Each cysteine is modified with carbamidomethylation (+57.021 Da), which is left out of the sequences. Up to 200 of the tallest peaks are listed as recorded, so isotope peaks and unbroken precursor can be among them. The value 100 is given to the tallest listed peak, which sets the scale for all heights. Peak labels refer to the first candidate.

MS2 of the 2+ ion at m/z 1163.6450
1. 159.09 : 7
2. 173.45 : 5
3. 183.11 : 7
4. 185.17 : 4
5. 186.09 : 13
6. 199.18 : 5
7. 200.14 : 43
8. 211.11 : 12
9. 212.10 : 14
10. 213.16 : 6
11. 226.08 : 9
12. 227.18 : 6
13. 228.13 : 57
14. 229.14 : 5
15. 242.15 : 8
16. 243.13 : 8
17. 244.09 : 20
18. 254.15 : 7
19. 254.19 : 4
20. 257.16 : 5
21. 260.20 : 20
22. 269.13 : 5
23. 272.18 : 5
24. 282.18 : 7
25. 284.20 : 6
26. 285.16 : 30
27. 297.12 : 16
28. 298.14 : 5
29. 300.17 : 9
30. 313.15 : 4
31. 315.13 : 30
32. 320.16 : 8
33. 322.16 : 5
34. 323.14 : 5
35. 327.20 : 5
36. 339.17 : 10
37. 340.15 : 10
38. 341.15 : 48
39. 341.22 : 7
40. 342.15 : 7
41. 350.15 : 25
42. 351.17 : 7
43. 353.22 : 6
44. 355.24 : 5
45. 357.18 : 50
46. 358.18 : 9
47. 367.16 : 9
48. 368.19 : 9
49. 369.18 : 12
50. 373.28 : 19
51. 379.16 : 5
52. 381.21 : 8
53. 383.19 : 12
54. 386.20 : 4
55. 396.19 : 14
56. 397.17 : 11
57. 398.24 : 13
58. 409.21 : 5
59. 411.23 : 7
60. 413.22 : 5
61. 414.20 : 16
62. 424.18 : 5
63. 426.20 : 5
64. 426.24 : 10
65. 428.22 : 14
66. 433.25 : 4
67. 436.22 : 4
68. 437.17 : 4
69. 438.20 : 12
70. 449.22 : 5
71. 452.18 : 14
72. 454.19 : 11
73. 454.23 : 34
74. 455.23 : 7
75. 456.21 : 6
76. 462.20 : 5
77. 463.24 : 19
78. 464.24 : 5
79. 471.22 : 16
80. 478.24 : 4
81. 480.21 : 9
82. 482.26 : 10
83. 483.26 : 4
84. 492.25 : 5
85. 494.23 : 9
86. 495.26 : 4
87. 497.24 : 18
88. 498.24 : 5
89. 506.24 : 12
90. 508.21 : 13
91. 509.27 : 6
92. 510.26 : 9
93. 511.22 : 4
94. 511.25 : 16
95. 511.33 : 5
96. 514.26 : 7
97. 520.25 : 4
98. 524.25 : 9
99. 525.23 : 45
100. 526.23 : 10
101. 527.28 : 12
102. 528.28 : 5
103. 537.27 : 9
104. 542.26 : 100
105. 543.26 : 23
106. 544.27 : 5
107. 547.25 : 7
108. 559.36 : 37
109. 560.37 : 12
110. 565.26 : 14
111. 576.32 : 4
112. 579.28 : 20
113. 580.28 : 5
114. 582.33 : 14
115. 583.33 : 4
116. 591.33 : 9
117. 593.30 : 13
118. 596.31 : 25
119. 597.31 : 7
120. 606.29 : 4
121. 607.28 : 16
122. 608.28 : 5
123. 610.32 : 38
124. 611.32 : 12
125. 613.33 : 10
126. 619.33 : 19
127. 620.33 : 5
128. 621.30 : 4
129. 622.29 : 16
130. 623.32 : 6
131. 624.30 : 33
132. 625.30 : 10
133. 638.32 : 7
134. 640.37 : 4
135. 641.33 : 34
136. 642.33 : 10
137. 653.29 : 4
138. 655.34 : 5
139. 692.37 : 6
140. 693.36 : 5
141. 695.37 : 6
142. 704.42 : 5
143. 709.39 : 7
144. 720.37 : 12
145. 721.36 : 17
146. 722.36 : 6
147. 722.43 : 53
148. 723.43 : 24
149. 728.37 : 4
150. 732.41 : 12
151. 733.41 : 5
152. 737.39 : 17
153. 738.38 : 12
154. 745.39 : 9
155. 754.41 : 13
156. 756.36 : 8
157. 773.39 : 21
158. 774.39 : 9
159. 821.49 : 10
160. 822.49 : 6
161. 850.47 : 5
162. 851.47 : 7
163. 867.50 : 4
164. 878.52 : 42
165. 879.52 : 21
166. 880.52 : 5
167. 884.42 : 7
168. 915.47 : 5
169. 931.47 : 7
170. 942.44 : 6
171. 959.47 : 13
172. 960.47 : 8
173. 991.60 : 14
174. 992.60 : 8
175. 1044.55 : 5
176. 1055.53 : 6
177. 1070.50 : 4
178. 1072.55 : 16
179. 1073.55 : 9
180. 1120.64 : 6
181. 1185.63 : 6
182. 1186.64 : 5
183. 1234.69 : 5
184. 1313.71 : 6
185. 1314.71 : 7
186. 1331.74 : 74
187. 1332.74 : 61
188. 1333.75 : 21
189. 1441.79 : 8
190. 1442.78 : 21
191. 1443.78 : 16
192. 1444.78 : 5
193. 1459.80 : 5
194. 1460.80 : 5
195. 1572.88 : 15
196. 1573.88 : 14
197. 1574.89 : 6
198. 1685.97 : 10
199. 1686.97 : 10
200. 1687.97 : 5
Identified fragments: 260.20 y2 +LK, 373.28 y3 +L, 559.36 y4 +W, 722.43 y5 +Y, 821.49 y6 +V, 878.52 y7 +G, 991.60 y8 +I, 1120.64 y9 +E, 1234.69 y10 +N, 1331.74 y11 +P, 1459.80 y12 +Q, 1572.88 y13 +L, 1685.97 y14 +I, 228.13 b2 +NL, 357.18 b3 +E, 471.22 b4 +N, 542.26 b5 +A, 641.33 b6 +V, 754.41 b7 +I, 867.50 b8 +L, 1314.71 y11-NH3, 1441.79 y12-H2O, 1442.78 y12-NH3, 211.11 b2-NH3, 339.17 b3-H2O, 340.15 b3-NH3, 454.19 b4-NH3, 524.25 b5-H2O, 525.23 b5-NH3, 623.32 b6-H2O, 624.30 b6-NH3, 737.39 b7-NH3, 850.47 b8-NH3, 200.14 a2, 514.26 a5, 613.33 a6, 185.17 int(VI-CO), 186.09 int(NA), 199.18 int(IL-CO), 212.10 int(PN), 213.16 int(VI), 226.08 int(EN-H2O), 227.18 int(IL), 242.15 int(LQ), 243.13 int(LE), 244.09 int(EN), 272.18 int(WL-CO), 284.20 int(AVI), 285.16 int(NAV), 297.12 int(ENA-H2O), 300.17 int(WL), 315.13 int(ENA), 320.16 int(GVY), 322.16 int(YW-CO), 323.14 int(PNE-H2O), 341.15 int(PNE), 350.15 int(YW), 355.24 int(ILQ), 398.24 int(NAVI), 414.20 int(ENAV), 428.22 int(LENA), 433.25 int(IGVY), 449.22 int(VYW), 454.23 int(PNEI), 463.24 int(YWL), 506.24 int(GVYW), 511.25 int(PNEIG), 576.32 int(YWLL), 610.32 int(PNEIGV), 159.09 imm W, 229.14 b2 isotope, 342.15 int(PNE) isotope, 358.18 b3 isotope, 455.23 int(PNEI) isotope, 464.24 int(YWL) isotope, 526.23 b5-NH3 isotope, 543.26 b5 isotope, 560.37 y4 isotope, 611.32 int(PNEIGV) isotope, 625.30 b6-NH3 isotope, 642.33 b6 isotope, 723.43 y5 isotope, 738.38 b7-NH3 isotope, 822.49 y6 isotope, 879.52 y7 isotope, 880.52 y7 2nd isotope, 992.60 y8 isotope, 1332.74 y11 isotope, 1333.75 y11 2nd isotope, 1443.78 y12-NH3 isotope, 1444.78 y12-NH3 2nd isotope, 1460.80 y12 isotope, 1573.88 y13 isotope, 1574.89 y13 2nd isotope, 1686.97 y14 isotope, 1687.97 y14 2nd isotope
Best candidate: NLENAVILQPNEIGVYWLLK (0.99)
Chemical formula: C109H172N26O30 | Theoretical neutral mass: 2325.2733 Da | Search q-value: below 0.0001 | Neutral mass: 2325.275 Da | Residues whose order the peaks leave open: N1-L2, L19-K20

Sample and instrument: The sample derives from Fusobacterium nucleatum subsp. nucleatum ATCC 23726. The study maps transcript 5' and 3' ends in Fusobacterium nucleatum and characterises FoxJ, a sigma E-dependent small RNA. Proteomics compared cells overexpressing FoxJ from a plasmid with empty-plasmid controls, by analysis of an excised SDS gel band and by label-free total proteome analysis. The sample: strain: ATCC 23726; material: cells; genome: NZ_CP028109.1. Proteolytic enzyme: trypsin. The fragmentation method was HCD, and the measurements were made on Orbitrap Fusion.